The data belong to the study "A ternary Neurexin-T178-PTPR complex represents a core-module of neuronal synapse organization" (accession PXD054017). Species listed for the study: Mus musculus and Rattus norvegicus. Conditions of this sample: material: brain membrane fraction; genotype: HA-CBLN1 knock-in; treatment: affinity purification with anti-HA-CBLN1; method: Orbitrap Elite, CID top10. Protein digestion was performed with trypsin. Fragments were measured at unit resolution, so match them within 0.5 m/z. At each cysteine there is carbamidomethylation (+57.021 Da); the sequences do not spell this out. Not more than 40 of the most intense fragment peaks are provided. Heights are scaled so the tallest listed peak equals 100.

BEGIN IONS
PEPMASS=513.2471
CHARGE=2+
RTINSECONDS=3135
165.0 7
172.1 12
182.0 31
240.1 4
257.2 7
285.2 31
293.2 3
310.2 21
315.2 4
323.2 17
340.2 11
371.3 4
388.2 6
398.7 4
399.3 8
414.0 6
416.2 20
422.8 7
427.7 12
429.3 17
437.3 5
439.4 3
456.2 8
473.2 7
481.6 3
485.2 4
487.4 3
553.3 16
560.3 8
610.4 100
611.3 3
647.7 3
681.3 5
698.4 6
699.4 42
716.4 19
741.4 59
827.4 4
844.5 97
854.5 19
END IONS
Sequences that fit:
  GNLMGGWKY	99%
Modified residues: none | Theoretical neutral mass: 1024.4800 Da | Matched intensity: 83% | Bond coverage: 6 of 8 | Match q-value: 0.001 | Order taken from the database: G1-N2, G6-W7
Peak labels:
  172.1 b2
  182.0 y1
  257.2 a3
  285.2 b3
  293.2 y2-NH3
  310.2 y2
  371.3 y6²⁺
  388.2 a4
  399.3 b4-NH3
  416.2 b4
  427.7 y7²⁺
  456.2 b5-NH3
  473.2 b5
  553.3 y4
  610.4 y5
  611.3 y5 iso1
  698.4 b7-H2O
  699.4 b7-NH3
  716.4 b7
  741.4 y6
  827.4 b8-NH3
  844.5 b8
  854.5 y7